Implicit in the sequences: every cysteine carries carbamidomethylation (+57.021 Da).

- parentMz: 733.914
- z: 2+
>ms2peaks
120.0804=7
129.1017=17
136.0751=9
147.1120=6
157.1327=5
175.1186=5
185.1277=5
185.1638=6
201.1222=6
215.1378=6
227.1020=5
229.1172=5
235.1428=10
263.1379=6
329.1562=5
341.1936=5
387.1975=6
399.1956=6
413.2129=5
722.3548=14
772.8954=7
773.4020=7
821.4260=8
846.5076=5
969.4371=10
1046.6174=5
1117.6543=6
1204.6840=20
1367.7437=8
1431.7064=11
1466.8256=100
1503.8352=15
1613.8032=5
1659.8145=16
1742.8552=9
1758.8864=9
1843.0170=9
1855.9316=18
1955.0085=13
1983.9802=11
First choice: VYSASLESLLTKR [99%]
Formula: C65H111N17O21
Theoretical neutral mass: 1465.8140 Da
Bond coverage: 6 of 12
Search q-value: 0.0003
Source protein: Myb-binding protein 1A (Mybbp1a, Q7TPV4)
Protein positions: 972-984
Organism: Mus musculus
Measured neutral mass: 1465.813 Da
Order taken from the database: S5-L6, E7-K12
Peak assignments:
precursor	1466.8256
y11	1204.6840
a2	235.1428
immonium Y	136.0751
y12	1367.7437
b2	263.1379
y10	1117.6543
y1	175.1186
y9	1046.6174
y7	846.5076

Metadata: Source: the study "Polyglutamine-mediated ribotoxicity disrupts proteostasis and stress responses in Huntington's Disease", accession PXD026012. The study covers Homo sapiens and Mus musculus. The sample: method: HCD, Orbitrap MS/MS peak list (MaxQuant). Protease used: trypsin. Processing: isotope clusters collapsed and converted to charge 1; other peaks left as measured.